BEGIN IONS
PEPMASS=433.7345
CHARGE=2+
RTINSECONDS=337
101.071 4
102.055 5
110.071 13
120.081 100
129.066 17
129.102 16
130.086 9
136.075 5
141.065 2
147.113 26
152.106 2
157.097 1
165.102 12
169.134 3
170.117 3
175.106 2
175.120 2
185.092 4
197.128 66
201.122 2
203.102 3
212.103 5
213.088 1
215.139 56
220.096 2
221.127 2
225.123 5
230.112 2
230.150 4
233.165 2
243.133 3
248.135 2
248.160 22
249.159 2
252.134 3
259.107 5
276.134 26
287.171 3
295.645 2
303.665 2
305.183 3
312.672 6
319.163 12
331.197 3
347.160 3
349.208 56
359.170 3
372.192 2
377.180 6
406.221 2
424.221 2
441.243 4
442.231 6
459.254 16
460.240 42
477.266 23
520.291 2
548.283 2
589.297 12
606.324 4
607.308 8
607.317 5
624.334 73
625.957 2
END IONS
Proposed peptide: EIFQTTK (prob. 95%)
Modifications: none
Elemental formula: C39H63N9O13
Matched intensity: 72%
Backbone bonds with an ion: 5 of 6
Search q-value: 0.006
Measured neutral mass: 865.454 Da
Residues the ladder does not order: E1-I2
Explained peaks: Imm-F (120.081), y5 (624.334), y3 (349.208), a2 (215.139), y4-17 (460.240), int FQ (276.134), y1 (147.113), y4 (477.266), y2 (248.160), y4-18 (459.254), y1-18 (129.102), y1-17 (130.086), y5-17 (607.308), y5^2 (312.672), int FQT (377.180), b2-18 (225.123), a1 (102.055), int QT-18 (212.103), y5-18 (606.324), y2-18 (230.150), Imm-Q (101.071), int TT-18 (185.092), y3-18 (331.197), b2 (243.133), int FQT-18 (359.170), int TT (203.102), b3-18 (372.192), int QT (230.112), y5-18^2 (303.665), int TT-28 (175.106)

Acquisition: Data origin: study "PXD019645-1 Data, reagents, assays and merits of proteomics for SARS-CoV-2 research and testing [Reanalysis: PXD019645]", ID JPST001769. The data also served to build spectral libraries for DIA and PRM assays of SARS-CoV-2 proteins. Proteolysis was carried out with trypsin. MS used: Orbitrap Fusion Lumos.